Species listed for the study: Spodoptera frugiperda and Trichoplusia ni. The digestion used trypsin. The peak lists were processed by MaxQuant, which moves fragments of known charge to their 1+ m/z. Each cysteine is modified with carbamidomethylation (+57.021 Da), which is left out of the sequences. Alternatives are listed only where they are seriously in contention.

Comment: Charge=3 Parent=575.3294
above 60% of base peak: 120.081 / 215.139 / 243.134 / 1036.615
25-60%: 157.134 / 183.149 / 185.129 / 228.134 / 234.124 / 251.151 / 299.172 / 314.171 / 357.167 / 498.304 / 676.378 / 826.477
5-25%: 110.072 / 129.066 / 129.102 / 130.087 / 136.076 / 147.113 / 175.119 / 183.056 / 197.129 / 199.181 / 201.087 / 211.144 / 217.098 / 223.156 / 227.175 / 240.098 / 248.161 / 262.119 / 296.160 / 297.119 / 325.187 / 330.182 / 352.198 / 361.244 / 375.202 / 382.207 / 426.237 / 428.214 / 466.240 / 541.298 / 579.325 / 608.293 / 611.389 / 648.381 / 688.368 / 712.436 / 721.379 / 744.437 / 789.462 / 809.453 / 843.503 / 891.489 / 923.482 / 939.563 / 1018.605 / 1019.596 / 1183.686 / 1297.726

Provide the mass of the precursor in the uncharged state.
The m/z less the proton mass (1.00728), all multiplied by 3, is 1722.966 Da.

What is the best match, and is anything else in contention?
LEAINFPINTLHITK
Probability: 99%

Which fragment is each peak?
- 147.113: y1
- 248.161: y2
- 361.244: y3
- 498.304: y4
- 611.389: y5
- 712.436: y6
- 826.477: y7
- 939.563: y8
- 1036.615: y9
- 1183.686: y10
- 1297.726: y11
- 243.134: b2
- 314.171: b3
- 541.298: b5
- 688.368: b6
- 129.102: y1-H2O
- 130.087: y1-NH3
- 809.453: y7-NH3
- 1018.605: y9-H2O
- 1019.596: y9-NH3
- 296.160: b3-H2O
- 215.139: a2
- 157.134: internal-AI-CO
- 183.149: internal-PI-CO
- 185.129: internal-AI
- 201.087: internal-EA
- 211.144: internal-PI
- 223.156: internal-LH-CO
- 228.134: internal-IN
- 234.124: internal-NF-CO
- 251.151: internal-LH
- 262.119: internal-NF
- 299.172: internal-AIN
- 325.187: internal-PIN
- 352.198: internal-TLH
- 375.202: internal-INF
- 426.237: internal-PINT
- 428.214: internal-EAIN
- 466.240: internal-NTLH
- 676.378: internal-PINTLH
- 110.072: imm. H
- 120.081: imm. F